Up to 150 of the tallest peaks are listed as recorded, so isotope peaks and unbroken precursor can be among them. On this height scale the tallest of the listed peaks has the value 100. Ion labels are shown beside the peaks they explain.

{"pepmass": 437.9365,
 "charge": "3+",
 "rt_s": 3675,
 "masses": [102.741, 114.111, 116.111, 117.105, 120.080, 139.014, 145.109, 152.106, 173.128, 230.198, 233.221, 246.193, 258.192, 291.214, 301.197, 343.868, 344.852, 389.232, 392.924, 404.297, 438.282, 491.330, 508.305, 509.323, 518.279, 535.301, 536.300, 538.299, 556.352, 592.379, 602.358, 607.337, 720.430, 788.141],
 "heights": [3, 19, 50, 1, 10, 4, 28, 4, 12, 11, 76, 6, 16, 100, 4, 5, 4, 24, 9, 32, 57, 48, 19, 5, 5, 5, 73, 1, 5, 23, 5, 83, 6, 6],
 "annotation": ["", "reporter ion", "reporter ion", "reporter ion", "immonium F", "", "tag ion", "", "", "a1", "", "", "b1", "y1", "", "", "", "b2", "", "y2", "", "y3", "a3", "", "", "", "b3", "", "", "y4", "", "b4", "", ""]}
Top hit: [+144.1021]-IMFALTSIK[+144.1021]
Assignment confidence: 99%
Modifications: an iTRAQ 4-plex tag on the N-terminus and an iTRAQ 4-plex tag on K9; Elemental formula: C56[13C]6H106N12[15N]2O14S; Calculated mass: 1310.7876 Da; Precursor error: +0.1 ppm; Matched intensity: 71%; Bond coverage: 8 of 8

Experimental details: Species in the dataset: Triticum aestivum and Triticum turgidum subsp. durum. Experimental condition: material: wholemeal flour (grain); extract: total extractable protein (50% 1-propanol, Tris-HCl, DTT), tryptic peptides; itraq mix: control cultivar (114, 116) and ATI-silenced line (115, 117). Protease for the digest: trypsin. The instrument in this experiment was Q Exactive HF.